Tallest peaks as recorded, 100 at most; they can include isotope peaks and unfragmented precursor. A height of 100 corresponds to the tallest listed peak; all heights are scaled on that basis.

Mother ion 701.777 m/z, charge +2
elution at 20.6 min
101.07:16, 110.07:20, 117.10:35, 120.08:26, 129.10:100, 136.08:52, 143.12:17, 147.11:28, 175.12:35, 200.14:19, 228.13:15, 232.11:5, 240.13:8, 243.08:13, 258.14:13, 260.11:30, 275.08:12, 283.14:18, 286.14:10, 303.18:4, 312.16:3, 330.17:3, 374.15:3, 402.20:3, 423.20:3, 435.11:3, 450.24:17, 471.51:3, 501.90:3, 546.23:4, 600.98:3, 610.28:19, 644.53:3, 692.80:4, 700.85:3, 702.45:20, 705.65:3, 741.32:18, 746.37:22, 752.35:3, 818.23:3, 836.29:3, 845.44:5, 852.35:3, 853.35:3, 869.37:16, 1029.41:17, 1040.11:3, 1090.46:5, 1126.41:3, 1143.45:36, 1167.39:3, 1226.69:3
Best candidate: VC(+57.02)NC(+57.02)QMC(+57.02)FQR
P(correct): 0.99
Molecular formula: C54H87N19O17S4
Calculated mass: 1401.5410 Da
Explained intensity: 35%
Order taken from the database: V1-C2
Ion assignments: immonium Q = 101.07 | immonium F = 120.08 | y1 = 175.12 | a2 = 232.11 | b2 = 260.11 | y2 = 303.18 | b3 = 374.15 | internal C(+57.02)NC(+57.02) = 435.11 | y3 = 450.24 | y4 = 610.28 | y5 = 741.32 | y6-NH3 = 852.35 | y6-NH3 M+1 = 853.35 | y6 = 869.37 | y7 = 1029.41 | y8-NH3 = 1126.41 | y8 = 1143.45

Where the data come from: For digestion, trypsin was used. Spectrometer: Q Exactive HF.